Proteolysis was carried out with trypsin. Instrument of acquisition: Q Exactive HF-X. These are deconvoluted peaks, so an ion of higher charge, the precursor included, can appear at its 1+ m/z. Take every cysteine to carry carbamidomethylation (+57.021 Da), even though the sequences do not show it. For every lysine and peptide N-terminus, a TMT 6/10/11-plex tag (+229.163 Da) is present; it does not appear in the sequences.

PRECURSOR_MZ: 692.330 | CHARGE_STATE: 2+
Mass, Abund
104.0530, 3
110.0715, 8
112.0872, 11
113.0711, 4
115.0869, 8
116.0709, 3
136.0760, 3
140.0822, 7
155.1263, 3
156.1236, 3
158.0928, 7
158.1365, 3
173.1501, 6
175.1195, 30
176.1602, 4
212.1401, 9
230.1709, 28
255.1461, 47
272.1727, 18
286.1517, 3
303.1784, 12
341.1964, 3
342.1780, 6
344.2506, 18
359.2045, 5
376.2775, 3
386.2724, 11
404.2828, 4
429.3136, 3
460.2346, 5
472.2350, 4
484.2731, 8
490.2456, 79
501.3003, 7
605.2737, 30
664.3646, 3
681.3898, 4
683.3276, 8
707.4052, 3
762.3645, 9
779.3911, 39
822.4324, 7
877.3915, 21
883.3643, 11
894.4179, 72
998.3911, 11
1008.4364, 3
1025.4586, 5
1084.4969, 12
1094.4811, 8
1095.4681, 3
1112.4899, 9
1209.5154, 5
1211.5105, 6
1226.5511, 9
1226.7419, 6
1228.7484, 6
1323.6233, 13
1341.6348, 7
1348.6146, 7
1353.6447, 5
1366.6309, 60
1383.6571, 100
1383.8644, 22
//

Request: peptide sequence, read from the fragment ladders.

A precursor at m/z 692.330 with charge 2+ means a neutral mass of 1382.645 Da.

Stepping through the y ions from the C-terminus, beginning from water plus a proton (19.018):
y1 175.1195: +156.1017 = R
y2 272.1727: +97.0532 = P
y3 359.2045: +87.0318 = S
y4 490.2456: +131.0411 = M
y5 605.2737: +115.0281 = D
y7 883.3643: +278.0906 = a gap that may be D + Y, or F + M, or M + M(+15.99) (this step gives no order)
y8 998.3911: +115.0268 = D
Subtracting the last y ion from MH+: 385.26 = R with the terminal +229.16

b series | from N-terminus | start H+ (1.007):
b1 386.2724: +385.2651 = R with the terminal +229.16
b2 501.3003: +115.0279 = D
b3 664.3646: +163.0643 = Y
b4 779.3911: +115.0265 = D
b5 894.4179: +115.0268 = D
b6 1025.4586: +131.0407 = M
b7 1112.4899: +87.0313 = S
From the end of the b ladder to the whole peptide (MH+, less water): 253.15 = a gap that may be P + R (this step gives no order)

With a calculated mass of 1382.645 Da, RDYDDMSPR is the matched peptide.

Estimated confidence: 0.99
Assignments:
1383.66 → parent
490.25 → y4
894.42 → b5
255.15 → y2-NH3
779.39 → b4
175.12 → y1
605.27 → y5
230.17 → cleaved tag
877.39 → b5-NH3
272.17 → y2
1084.50 → a7
883.36 → y7
112.09 → immonium R-NH3
998.39 → y8
386.27 → b1
762.36 → b4-NH3
1112.49 → b7
683.33 → parent-H2O(2+)
484.27 → b2-NH3
1094.48 → b7-H2O
158.09 → y1-NH3
501.30 → b2
342.18 → y3-NH3
1025.46 → b6
359.20 → y3
472.24 → y4-H2O
104.05 → immonium M
1095.47 → b7-NH3
1008.44 → b6-NH3
664.36 → b3
136.08 → immonium Y
341.20 → y3-H2O